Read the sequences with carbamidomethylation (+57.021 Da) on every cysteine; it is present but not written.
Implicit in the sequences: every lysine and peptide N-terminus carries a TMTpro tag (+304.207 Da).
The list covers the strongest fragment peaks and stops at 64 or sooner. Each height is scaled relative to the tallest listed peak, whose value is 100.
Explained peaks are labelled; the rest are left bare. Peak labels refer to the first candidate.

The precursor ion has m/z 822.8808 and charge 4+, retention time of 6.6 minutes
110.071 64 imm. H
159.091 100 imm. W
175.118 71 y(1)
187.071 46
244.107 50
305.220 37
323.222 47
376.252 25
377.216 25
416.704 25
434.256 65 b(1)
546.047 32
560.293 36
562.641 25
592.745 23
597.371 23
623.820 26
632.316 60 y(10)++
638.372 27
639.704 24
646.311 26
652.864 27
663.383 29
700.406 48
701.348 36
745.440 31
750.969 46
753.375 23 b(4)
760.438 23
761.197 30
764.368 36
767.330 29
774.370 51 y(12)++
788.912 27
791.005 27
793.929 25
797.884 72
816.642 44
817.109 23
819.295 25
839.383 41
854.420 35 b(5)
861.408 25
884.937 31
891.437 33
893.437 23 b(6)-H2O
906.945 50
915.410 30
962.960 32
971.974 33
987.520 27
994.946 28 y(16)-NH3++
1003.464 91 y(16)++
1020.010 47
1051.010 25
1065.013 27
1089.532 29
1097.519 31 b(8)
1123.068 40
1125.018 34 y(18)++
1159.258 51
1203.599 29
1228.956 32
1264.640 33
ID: EFGDTGEGWETVEM[+15.9949]HPAYTEEELRR
Posterior probability: 90%
Calculated monoisotopic mass: 3287.5002 Da | Matched intensity: 29% | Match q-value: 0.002 | Protein match: Nucleobindin-1 (NUCB1, Q02818) | Position in protein: 325-349 | Species: Homo sapiens | Observed mass: 3287.494 Da | Residues the ladder does not order: F2-D4, G6-E7, E10-E13, M14-H15, P16-R24

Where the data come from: Source organism: Homo sapiens. Recorded for this sample: run type: fraction series; material: spinal cord tissue; extract: high-pH reversed-phase peptide fraction; fraction: 24. Proteins were digested with trypsin. The spectra come from Orbitrap Astral, and fragmentation was by HCD.